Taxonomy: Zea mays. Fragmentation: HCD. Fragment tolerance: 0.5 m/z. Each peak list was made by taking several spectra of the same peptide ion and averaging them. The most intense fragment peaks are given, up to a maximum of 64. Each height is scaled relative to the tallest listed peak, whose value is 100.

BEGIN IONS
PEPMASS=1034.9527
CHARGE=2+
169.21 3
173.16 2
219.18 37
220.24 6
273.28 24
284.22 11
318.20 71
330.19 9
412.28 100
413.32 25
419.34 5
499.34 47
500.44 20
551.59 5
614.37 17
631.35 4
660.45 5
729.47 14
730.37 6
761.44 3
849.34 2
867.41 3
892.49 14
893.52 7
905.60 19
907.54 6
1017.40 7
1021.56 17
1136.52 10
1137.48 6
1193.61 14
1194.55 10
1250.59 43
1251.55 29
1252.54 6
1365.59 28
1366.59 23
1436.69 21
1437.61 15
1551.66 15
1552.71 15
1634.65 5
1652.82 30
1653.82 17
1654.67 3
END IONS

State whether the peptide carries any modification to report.
Modifications to report: none.

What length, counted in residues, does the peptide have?
It contains 20 residues.

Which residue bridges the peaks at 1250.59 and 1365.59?
The spacing of 115.00 matches aspartate (D), whose residue mass is 115.03.

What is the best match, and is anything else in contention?
1. VAFVTDADGGDEYDDSPPAK	very strong

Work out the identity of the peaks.
318.20 b3, 412.28 y4, 413.32 y4 M+1, 499.34 y5, 614.37 y6, 729.47 y7, 730.37 y7 M+1, 867.41 y17-H2O++, 892.49 y8, 893.52 y8 M+1, 905.60 a10, 1021.56 y9, 1136.52 y10, 1137.48 y10 M+1, 1193.61 y11, 1194.55 y11 M+1, 1250.59 y12, 1251.55 y12 M+1, 1365.59 y13, 1366.59 y13 M+1, 1436.69 y14, 1551.66 y15, 1634.65 y16-H2O, 1652.82 y16, 1653.82 y16 M+1

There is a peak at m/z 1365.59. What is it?
m/z 1365.59 = y13; the last 13 residues (DGGDEYDDSPPAK), charge 1+.

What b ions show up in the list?
b3.

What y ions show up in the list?
y4, y5, y6, y7, y8, y9, y10, y11, y12, y13, y14, y15 and y16.